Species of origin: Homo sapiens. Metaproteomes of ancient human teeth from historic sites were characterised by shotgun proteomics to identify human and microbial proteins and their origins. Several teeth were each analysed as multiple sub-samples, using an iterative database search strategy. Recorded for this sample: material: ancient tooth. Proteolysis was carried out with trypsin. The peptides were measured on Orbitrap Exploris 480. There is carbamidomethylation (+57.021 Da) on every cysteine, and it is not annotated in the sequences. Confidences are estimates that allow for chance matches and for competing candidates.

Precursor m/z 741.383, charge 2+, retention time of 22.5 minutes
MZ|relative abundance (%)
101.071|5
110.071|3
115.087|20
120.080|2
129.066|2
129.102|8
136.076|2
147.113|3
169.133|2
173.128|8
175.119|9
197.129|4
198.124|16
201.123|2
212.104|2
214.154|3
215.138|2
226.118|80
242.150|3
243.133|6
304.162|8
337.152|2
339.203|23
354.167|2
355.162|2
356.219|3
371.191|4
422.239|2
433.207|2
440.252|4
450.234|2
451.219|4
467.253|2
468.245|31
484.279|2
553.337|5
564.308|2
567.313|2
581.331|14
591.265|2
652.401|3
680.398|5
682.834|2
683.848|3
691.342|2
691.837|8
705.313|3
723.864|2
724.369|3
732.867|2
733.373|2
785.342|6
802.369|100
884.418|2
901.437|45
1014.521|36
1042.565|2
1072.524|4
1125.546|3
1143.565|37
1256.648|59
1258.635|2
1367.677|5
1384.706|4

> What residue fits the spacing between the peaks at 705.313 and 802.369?
For a gap of 97.056, the match is proline (P), with residue mass 97.053.

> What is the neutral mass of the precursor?
A neutral mass of 1480.751 Da follows from (m/z − 1.00728) × 2.

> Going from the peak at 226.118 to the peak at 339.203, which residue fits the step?
The gap is 113.085, which matches leucine or isoleucine (L/I), residue mass 113.084.

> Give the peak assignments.
802.369 y7 | 226.118 b2 | 1256.648 y11 | 901.437 y8 | 1143.565 y10 | 1014.521 y9 | 468.245 b4 | 339.203 b3 | 198.124 a2 | 581.331 b5 | 175.119 y1 | 304.162 y2 | 785.342 y7-NH3 | 243.133 int LE | 680.398 b6 | 1367.677 y12-NH3 | 101.071 immonium Q | 553.337 a5 | 440.252 a4 | 1384.706 y12 | 371.191 int QLE | 451.219 y8++ | 197.129 int VP | 1125.546 y10-H2O | 356.219 int LEI | 214.154 int QL-CO | 652.401 a6 | 242.150 int QL | 683.848 y12-H2O++ | 705.313 y6 | 450.234 b4-H2O | 212.104 int PN | 564.308 b5-NH3 | 884.418 y8-NH3 | 433.207 y3 | 215.138 int LE-CO | 169.133 int VP-CO | 733.373 precursor-NH3++ isotope | 732.867 precursor-NH3++ | 484.279 int QLEI

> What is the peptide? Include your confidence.
PQLEIVPNSAEER (firm)

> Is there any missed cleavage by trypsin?
None present.

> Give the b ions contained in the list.
b2, b3, b4, b5 and b6.

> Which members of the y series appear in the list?
y1, y2, y3, y6, y7, y8, y9, y10, y11 and y12.

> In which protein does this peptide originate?
Alpha-S1-casein (CSN1S1, P02662, Bos taurus), residues 122 to 134.